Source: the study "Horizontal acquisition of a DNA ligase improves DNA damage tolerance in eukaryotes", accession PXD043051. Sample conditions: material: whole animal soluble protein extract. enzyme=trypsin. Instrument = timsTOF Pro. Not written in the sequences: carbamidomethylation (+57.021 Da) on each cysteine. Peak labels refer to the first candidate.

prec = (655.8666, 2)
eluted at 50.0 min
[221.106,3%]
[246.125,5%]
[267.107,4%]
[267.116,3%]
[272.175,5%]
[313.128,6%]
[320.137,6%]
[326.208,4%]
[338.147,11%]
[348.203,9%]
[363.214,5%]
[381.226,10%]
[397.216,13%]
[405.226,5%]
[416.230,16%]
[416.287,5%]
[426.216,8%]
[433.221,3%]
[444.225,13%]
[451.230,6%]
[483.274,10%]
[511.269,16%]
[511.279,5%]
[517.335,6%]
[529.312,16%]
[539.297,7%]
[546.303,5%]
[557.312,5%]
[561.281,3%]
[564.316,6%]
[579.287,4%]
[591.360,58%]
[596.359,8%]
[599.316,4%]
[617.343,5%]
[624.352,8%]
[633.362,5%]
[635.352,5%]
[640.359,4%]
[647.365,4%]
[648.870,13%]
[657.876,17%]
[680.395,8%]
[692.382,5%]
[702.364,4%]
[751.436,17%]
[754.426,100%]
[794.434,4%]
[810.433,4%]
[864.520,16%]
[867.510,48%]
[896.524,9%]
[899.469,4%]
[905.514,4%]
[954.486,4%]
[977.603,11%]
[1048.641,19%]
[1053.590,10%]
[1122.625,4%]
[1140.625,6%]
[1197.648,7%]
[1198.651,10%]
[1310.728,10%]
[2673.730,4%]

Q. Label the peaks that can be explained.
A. 754.43 (y6) | 591.36 (y5) | 867.51 (y7) | 511.27 (int(YPLH)) | 529.31 (a5) | 416.23 (a4) | 444.23 (b4) | 1053.59 (y8) | 381.23 (y3) | 1310.73 (p) | 1198.65 (y10 13C) | 348.20 (int(PLH)) | 426.22 (b4-H2O) | 1197.65 (y10) | 539.30 (b5-H2O) | 1140.63 (y9) | 557.31 (b5) | 363.21 (y3-H2O) | 702.36 (b6-H2O) | 1122.63 (y9-H2O)

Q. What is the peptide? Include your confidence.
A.
#1 LGSWIYPLHPK, near certain, 99%

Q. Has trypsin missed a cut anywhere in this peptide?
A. No, none.

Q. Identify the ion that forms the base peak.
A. What appears at m/z 754.426 is y6, namely the last 6 residues (YPLHPK), charge 1+.

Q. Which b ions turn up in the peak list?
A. b4 and b5.